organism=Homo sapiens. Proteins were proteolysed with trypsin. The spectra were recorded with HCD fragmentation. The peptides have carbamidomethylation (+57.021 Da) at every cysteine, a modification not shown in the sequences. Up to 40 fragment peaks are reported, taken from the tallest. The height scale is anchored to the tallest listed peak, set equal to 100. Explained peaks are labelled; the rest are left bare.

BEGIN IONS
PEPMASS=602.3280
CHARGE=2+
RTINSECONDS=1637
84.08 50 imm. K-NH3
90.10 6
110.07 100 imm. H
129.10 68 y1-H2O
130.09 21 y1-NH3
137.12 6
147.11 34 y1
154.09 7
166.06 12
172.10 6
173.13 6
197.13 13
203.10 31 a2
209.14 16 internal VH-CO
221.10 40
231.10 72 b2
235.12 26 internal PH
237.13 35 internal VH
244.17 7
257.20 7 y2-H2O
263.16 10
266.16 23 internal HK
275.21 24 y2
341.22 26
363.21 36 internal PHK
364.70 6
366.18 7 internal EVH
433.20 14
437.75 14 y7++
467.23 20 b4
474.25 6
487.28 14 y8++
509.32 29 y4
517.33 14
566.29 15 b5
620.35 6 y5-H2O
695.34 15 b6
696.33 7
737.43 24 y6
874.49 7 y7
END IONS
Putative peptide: TEVHVEPHKK (99%)
Molecular formula: C53H86N16O16
Calculated monoisotopic mass: 1202.6408 Da
Matched intensity: 79%
Bond coverage: 7 of 9
Protein's organism: Homo sapiens
Measured neutral mass: 1202.641 Da
Residues whose order the peaks leave open: T1-E2, P7-H8